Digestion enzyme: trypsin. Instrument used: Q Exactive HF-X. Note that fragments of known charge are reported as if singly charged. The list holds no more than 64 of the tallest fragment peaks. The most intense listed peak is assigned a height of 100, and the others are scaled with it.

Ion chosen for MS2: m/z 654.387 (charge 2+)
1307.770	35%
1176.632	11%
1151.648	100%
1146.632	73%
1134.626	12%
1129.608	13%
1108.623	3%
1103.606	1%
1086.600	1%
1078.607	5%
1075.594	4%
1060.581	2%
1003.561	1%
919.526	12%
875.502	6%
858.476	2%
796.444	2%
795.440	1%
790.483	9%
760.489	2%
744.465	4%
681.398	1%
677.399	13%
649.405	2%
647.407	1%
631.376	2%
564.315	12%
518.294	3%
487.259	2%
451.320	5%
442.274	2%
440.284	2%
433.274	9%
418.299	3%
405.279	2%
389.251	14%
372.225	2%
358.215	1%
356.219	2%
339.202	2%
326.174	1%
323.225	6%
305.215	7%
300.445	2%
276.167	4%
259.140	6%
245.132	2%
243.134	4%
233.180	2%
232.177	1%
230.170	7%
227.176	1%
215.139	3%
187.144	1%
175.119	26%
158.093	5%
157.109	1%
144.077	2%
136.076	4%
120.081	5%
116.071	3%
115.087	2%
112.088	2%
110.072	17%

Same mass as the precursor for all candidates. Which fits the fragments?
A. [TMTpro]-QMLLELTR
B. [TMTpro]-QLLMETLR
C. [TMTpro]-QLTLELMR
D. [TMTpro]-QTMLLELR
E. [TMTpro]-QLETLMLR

The answer is [TMTpro]-QMLLELTR, option A.

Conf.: confident
Fragment ions: 175.12 y1, 276.17 y2, 389.25 y3, 518.29 y4, 631.38 y5, 744.47 y6, 875.50 y7, 433.27 b1, 564.32 b2, 677.40 b3, 790.48 b4, 919.53 b5, 157.11 y1-H2O, 158.09 y1-NH3, 259.14 y2-NH3, 372.23 y3-NH3, 858.48 y7-NH3, 405.28 a1, 649.41 a3, 1307.77 precursor, 356.22 internal LLE, 358.22 internal MLL, 487.26 internal MLLE, 112.09 Imm-R-NH3, 305.22 intact tag